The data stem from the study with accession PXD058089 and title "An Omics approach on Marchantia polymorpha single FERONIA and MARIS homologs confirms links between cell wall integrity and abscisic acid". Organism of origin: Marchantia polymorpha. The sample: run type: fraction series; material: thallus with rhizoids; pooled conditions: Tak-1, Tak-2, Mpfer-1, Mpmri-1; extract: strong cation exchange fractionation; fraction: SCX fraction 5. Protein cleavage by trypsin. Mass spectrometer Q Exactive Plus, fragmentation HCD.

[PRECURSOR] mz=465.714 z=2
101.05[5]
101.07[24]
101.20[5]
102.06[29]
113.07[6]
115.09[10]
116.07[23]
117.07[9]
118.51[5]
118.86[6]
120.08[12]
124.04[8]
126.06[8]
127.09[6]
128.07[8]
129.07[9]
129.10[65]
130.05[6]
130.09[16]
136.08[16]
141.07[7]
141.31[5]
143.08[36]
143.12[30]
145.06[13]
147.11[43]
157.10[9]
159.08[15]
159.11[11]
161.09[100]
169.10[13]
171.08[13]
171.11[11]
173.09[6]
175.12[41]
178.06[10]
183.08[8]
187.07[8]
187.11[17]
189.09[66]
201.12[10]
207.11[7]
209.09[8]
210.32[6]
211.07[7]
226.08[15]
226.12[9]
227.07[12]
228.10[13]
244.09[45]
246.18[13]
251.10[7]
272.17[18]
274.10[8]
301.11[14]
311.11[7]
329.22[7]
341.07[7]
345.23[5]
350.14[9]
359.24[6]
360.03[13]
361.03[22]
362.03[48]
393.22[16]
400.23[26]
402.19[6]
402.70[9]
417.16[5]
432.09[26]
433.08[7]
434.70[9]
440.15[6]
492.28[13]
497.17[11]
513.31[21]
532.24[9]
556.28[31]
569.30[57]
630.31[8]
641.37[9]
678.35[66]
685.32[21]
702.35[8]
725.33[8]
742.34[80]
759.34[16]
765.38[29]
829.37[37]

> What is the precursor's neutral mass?
929.413 Da = 2 × (m/z − 1.00728).

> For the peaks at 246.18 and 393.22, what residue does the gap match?
The match is methionine (M) with oxidation: gap 147.04, residue mass 147.04.

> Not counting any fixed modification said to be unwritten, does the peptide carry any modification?
Yes: oxidation on M6.

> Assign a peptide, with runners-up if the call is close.
TSGEYM[+15.9949]VK
Certainty: 99%

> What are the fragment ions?
a2 (161.09), y6 (742.34), b2 (189.09), y6-CH4SO (678.35), y1-H2O (129.10), y1 (147.11), y7 (829.37), y4 (556.28), y7-CH4SO (765.38), Imm-E (102.06), y5 (685.32), y3 (393.22), y1-NH3 (130.09), Imm-Y (136.08), y4-CH4SO (492.28), b2-H2O (171.08), y2 (246.18), b3-H2O (228.10), internal-GEYM[+15.9949] (497.17), internal-GEY (350.14), internal-SGE (274.10), y3-CH4SO (329.22)

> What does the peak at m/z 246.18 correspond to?
The signal at m/z 246.18 corresponds to y2, namely the last 2 residues (VK), charge 1+.

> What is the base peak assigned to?
The signal at m/z 161.09 corresponds to a2, namely the first 2 residues (TS), charge 1+, minus CO.